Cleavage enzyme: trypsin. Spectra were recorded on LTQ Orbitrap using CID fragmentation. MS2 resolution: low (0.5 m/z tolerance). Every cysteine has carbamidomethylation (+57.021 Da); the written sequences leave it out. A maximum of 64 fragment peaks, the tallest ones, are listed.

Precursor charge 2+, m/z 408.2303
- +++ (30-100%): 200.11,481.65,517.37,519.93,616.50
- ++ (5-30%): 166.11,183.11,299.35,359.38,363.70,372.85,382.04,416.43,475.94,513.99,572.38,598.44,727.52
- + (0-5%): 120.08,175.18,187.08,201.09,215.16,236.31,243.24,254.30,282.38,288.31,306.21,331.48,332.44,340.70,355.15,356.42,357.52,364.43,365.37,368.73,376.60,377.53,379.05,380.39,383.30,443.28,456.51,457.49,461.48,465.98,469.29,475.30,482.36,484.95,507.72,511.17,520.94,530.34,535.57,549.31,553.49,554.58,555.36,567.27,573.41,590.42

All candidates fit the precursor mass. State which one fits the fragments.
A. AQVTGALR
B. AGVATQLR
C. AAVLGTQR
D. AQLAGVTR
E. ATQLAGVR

Chosen: A (AQVTGALR). Ion matches (b and y): 10 for A, 6 for B, 4 for C, 4 for D and 4 for E.

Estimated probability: 99%
Annotation: y1 = 175.18 | b2-NH3 = 183.11 | b2 = 200.11 | b3-NH3 = 282.38 | y2 = 288.31 | b3 = 299.35 | y3 = 359.38 | y7++ = 372.85 | y4 = 416.43 | y5 = 517.37 | y6-H2O = 598.44 | y6 = 616.50 | y7-NH3 = 727.52